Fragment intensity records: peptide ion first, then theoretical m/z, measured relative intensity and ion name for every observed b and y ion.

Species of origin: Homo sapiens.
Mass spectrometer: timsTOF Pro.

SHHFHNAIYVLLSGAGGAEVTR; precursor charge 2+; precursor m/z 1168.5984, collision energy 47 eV
362.157	53	b3
575.315	100	y5
760.327	40	b6
831.365	53	b7
904.448	58	y10
944.449	15	b8
1017.532	32	y11
1107.512	41	b9
1432.748	6	b12

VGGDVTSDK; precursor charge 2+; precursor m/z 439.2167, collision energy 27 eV
262.140	56	y2
349.172	37	y3
450.219	50	y4
549.288	56	y5
664.315	51	y6
721.336	43	y7
778.358	100	y8

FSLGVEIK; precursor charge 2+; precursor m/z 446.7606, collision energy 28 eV
260.197	58	y2
389.239	42	y3
405.213	100	b4
488.308	33	y4
504.282	36	b5
545.329	63	y5
633.324	54	b6
658.413	39	y6
745.445	29	y7

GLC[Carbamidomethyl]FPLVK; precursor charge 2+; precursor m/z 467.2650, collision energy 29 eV
246.181	52	y2
359.265	58	y3
456.318	100	y4
603.386	85	y5
763.417	36	y6

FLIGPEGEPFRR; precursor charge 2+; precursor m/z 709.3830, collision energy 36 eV
261.160	100	b2
331.220	39	y2
575.341	67	y4
714.382	38	b7
761.405	33	y6
987.501	67	y8
1157.606	31	y10

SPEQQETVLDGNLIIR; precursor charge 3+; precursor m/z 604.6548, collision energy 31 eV
401.287	51	y3
514.371	60	y4
570.252	24	b5
628.414	100	y5
685.436	23	y6
699.294	46	b6
800.342	22	b7
800.462	81	y7
899.411	44	b8
913.547	55	y8
1012.615	42	y9

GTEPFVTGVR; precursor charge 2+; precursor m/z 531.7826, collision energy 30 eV
331.209	65	y3
385.172	38	b4
432.257	100	y4
531.325	53	y5
532.240	99	b5
678.393	39	y6
775.446	62	y7
904.489	49	y8

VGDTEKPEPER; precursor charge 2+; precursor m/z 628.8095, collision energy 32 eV
401.214	46	y3
502.214	65	b5
530.257	49	y4
630.309	93	b6
755.405	53	y6
856.405	100	b8
985.495	25	y8
1082.500	42	b10
1100.522	44	y9

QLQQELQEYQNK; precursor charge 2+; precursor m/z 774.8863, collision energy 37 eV
370.208	18	b3
389.214	62	y3
498.267	45	b4
552.278	66	y4
627.310	83	b5
681.320	63	y5
740.394	47	b6
809.379	52	y6
868.452	78	b7
922.463	83	y7
997.495	63	b8
1051.505	78	y8
1179.564	42	y9
1307.623	100	y10
1420.707	89	y11

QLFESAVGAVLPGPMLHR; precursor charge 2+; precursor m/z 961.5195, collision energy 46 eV
518.261	39	b4
605.293	56	b5
676.330	49	b6
775.398	100	b7
807.429	47	y7
920.513	46	y8
1019.582	38	y9
1317.746	55	y13

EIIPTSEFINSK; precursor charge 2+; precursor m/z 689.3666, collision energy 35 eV
461.272	86	y4
737.383	55	y6
824.415	73	y7
925.463	100	y8
1022.515	74	y9
1135.599	64	y10

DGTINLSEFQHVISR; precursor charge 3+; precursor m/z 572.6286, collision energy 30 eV
262.151	75	y2
375.235	84	y3
551.786	100	y9^2
608.328	95	y10^2
611.362	45	y5
701.346	73	b7
739.421	37	y6
886.489	81	y7
1102.564	57	y9
1215.648	31	y10

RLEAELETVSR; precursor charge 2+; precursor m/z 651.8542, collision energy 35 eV
399.235	76	b3
462.267	76	y4
591.310	33	y5
704.394	98	y6
841.441	100	b7
904.473	42	y8
1033.516	40	y9
1128.589	76	b10
1146.600	68	y10